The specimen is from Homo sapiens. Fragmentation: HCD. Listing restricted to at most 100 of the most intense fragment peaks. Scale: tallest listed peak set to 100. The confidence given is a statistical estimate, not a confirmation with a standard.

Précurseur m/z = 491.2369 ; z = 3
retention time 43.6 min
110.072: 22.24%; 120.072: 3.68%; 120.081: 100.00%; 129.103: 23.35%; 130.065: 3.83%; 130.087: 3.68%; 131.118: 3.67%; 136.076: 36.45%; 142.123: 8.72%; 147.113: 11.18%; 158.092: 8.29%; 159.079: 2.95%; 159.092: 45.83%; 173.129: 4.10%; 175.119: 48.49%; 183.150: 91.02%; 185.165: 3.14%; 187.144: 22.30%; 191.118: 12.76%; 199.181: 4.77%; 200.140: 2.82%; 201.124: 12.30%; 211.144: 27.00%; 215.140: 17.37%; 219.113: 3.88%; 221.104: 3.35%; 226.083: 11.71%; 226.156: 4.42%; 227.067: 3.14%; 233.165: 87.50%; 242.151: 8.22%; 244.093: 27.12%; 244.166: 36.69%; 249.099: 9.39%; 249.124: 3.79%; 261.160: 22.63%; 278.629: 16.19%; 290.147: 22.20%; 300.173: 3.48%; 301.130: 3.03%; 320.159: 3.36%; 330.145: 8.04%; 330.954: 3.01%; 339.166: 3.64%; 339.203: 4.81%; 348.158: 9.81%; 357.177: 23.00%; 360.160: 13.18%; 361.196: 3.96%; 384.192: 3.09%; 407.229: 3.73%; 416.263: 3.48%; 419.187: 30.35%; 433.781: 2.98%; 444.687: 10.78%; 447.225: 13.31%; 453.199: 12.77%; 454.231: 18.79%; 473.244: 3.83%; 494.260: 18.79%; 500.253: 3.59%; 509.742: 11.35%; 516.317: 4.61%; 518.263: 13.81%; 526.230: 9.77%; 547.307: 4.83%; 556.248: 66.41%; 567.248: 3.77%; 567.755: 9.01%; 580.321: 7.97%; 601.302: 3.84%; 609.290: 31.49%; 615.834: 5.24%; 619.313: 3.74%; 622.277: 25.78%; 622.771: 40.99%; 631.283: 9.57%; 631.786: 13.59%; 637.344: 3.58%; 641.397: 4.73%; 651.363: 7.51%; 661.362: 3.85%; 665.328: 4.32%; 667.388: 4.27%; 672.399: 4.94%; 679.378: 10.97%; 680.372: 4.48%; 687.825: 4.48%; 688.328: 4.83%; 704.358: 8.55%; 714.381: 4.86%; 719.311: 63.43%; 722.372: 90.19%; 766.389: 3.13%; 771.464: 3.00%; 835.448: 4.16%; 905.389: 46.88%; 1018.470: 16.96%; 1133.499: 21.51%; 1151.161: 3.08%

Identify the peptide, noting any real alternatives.
PIQDIWYHEDR
Match probability: 0.99

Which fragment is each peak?
- y1 +R, 175.119
- y2 +D, 290.147
- y3 +E, 419.187
- y4 +H, 556.248
- y4^2, 278.629
- y5 +Y, 719.311
- y5^2, 360.160
- y6 +W, 905.389
- y6^2, 453.199
- y7 +I, 1018.470
- y7^2, 509.742
- y8 +D, 1133.499
- y8^2, 567.248
- y9^2 +Q, 631.283
- y10^2 +I, 687.825
- b2 +PI, 211.144
- b3 +Q, 339.203
- b4 +D, 454.231
- y1-17, 158.092
- y6-17^2, 444.687
- y9-18^2, 622.277
- y9-17^2, 622.771
- b8-18^2, 518.263
- a2, 183.150
- int IQ, 242.151
- int QD, 244.093
- int IW, 300.173
- int YH, 301.130
- int IQD, 357.177
- immonium H, 110.072
- immonium Y, 136.076
- immonium W, 159.092
- y9^2 isotope, 631.786
- y10^2 isotope, 688.328

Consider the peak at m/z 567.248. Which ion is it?
The annotation at m/z 567.248 is y8^2, which stands for the last 8 residues (DIWYHEDR), charge 2+.

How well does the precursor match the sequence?
The m/z should be 491.2370 in theory, so the error is -0.2 ppm.